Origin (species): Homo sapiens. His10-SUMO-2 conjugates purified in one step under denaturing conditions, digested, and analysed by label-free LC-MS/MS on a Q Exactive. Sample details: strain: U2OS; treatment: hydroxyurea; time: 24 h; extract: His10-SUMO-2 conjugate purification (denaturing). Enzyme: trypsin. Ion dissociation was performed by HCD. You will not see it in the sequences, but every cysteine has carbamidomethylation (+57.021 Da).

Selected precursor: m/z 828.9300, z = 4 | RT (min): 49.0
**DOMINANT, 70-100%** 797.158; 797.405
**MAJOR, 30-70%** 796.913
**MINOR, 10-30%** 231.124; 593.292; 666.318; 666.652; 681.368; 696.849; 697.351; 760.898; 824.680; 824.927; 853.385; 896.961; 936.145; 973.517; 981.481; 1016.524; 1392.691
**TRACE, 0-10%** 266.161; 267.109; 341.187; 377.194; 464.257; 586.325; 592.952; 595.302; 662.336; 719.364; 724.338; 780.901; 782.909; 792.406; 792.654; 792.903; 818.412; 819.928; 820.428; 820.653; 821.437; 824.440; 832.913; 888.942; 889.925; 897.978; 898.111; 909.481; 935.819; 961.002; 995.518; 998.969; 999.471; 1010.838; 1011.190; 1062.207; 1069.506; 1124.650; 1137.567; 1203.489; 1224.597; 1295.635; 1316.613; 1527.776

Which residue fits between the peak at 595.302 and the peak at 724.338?
It works out to 129.036, which fits glutamate (E) (residue mass 129.043).

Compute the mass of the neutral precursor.
A neutral mass of 3311.691 Da follows from (m/z − 1.00728) × 4.

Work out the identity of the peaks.
* 595.302 = y4+
* 724.338 = y5+
* 853.385 = y6+
* 981.481 = y7+
* 1137.567 = y9+
* 1224.597 = y10+
* 1295.635 = y11+
* 1392.691 = y12+
* 696.849 = y12++
* 760.898 = y13++
* 818.412 = y14++
* 995.518 = y17++
* 797.405 = y20+++
* 898.111 = y23+++
* 935.819 = y24+++
* 973.517 = y25+++
* 1016.524 = y26+++
* 1062.207 = y27+++
* 266.161 = b2+
* 662.336 = b11++
* 782.909 = b13++
* 896.961 = b15++
* 961.002 = b16++
* 377.194 = b3-H2O+
* 824.440 = prec-H2O++++
* 824.680 = prec-NH3++++
* 267.109 = internal HE
* 697.351 = y12++ 13C
* 824.927 = prec-NH3++++ 13C
* 936.145 = y24+++ 13C

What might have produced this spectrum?
KHELLNSTREDLQLDKPASGVKEEWYAR (high)

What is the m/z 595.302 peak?
m/z 595.302 is y4+: the last 4 residues (WYAR), charge 1+.

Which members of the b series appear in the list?
b2, b11, b13, b15 and b16.